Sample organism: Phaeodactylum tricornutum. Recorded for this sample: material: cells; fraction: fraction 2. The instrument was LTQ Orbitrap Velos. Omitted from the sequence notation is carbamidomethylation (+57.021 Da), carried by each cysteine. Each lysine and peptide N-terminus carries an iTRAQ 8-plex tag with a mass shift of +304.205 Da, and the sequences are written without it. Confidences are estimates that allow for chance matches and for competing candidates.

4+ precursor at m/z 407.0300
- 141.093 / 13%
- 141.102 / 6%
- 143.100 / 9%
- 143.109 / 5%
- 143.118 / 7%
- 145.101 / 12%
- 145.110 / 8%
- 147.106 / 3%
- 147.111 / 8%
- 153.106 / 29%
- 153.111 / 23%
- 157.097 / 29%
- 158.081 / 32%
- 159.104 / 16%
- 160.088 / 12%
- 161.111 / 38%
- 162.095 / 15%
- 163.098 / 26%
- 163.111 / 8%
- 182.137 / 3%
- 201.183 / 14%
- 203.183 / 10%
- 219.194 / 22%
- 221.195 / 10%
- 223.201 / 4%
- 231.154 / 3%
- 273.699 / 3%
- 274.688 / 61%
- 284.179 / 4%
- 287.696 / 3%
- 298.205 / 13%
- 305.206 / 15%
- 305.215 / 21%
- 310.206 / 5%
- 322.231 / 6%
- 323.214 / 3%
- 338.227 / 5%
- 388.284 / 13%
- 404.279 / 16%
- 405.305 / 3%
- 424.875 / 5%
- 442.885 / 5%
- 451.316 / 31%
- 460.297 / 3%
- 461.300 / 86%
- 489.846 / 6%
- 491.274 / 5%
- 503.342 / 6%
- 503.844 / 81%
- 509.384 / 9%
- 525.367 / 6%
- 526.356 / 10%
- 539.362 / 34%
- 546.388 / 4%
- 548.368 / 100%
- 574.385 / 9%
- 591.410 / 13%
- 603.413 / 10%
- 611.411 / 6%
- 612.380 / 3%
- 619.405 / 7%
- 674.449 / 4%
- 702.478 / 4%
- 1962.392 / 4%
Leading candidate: VGIKAPK (0.99)
PTMs: only the fixed ones
Chemical formula: C54[13C]21H133N18[15N]3O17
Theoretical neutral mass: 1624.0804 Da
Mass error: +6.5 ppm
Matched intensity: 49%
Bonds covered: 6 of 6
Precursor neutral mass: 1624.091 Da
Peak labels:
| m/z | ion |
|---|---|
| 548.368 | y2+ |
| 461.300 | b2+ |
| 503.844 | b4++ |
| 274.688 | y2++ |
| 539.362 | b5++ |
| 451.316 | y1+ |
| 305.215 | cleaved tag |
| 404.279 | b1+ |
| 526.356 | y4++ |
| 603.413 | internal-GIK |
| 574.385 | b3+ |
| 619.405 | y3+ |
| 611.411 | y6++ |
| 310.206 | y3++ |
| 674.449 | internal-GIKA |
| 546.388 | a3+ |